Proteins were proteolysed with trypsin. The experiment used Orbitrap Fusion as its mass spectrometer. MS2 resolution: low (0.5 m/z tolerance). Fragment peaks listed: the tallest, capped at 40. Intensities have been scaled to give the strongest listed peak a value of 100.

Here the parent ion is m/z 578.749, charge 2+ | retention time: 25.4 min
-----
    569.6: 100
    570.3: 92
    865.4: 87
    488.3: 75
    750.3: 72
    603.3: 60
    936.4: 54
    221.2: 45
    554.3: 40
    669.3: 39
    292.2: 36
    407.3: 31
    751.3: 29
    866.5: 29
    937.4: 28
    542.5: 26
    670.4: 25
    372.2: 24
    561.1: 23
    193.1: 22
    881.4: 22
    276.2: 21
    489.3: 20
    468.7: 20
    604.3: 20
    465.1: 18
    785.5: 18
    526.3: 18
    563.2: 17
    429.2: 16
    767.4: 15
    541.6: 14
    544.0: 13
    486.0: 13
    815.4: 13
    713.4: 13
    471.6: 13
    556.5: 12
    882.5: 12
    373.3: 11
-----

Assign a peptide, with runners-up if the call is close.
GYADFDPDTR
Certainty: 99%

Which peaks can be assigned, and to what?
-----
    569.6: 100 parent-H2O++
    570.3: 92 n/a
    865.4: 87 y7
    488.3: 75 y4
    750.3: 72 y6
    603.3: 60 y5
    936.4: 54 y8
    221.2: 45 b2
    554.3: 40 b5
    669.3: 39 b6
    292.2: 36 b3
    407.3: 31 b4
    751.3: 29 y6 13C
    866.5: 29 y7 13C
    937.4: 28 y8 13C
    542.5: 26 n/a
    670.4: 25 n/a
    372.2: 24 n/a
    561.1: 23 n/a
    193.1: 22 a2
    881.4: 22 b8
    276.2: 21 y2
    489.3: 20 y4 13C
    468.7: 20 y8++
    604.3: 20 y5 13C
    465.1: 18 n/a
    785.5: 18 n/a
    526.3: 18 n/a
    563.2: 17 n/a
    429.2: 16 n/a
    767.4: 15 n/a
    541.6: 14 n/a
    544.0: 13 n/a
    486.0: 13 n/a
    815.4: 13 n/a
    713.4: 13 n/a
    471.6: 13 n/a
    556.5: 12 n/a
    882.5: 12 b8 13C
    373.3: 11 n/a
-----